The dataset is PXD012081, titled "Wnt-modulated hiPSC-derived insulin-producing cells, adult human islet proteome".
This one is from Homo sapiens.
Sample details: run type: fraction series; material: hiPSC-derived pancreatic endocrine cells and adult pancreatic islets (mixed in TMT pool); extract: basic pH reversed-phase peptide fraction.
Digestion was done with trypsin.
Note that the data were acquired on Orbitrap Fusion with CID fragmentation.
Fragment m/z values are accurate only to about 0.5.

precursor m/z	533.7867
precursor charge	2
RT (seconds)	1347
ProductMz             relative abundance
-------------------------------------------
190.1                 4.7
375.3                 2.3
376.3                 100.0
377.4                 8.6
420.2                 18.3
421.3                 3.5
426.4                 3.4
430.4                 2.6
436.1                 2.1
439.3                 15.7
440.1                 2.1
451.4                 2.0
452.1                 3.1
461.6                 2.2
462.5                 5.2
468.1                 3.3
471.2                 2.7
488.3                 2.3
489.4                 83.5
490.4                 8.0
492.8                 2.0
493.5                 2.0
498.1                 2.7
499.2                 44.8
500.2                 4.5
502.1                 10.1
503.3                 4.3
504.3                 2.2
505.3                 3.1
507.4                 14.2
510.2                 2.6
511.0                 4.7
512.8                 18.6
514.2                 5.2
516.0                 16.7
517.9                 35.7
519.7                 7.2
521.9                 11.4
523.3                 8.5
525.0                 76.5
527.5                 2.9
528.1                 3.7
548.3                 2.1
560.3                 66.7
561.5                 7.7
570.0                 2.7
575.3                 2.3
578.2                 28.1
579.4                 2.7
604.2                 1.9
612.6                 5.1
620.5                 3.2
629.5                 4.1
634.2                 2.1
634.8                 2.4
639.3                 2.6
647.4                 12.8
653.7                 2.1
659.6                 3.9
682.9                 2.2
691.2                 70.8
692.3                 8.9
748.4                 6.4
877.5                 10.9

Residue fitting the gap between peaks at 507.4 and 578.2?
For a gap of 70.8, the match is alanine (A), with residue mass 71.0.

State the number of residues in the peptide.
Residue count: 7.

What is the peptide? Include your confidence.
[Acetyl]-M[Oxidation]ETSALK[TMT6plex]
Conf.: 99%

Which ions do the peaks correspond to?
190.1	b1
376.3	y1
377.4	y1 M+1
420.2	b3
421.3	b3 M+1
439.3	y6²⁺
489.4	y2
490.4	y2 M+1
507.4	b4
525.0	parent-H2O²⁺
560.3	y3
561.5	y3 M+1
578.2	b5
579.4	b5 M+1
629.5	y4-H2O
647.4	y4
691.2	b6
692.3	b6 M+1
748.4	y5
877.5	y6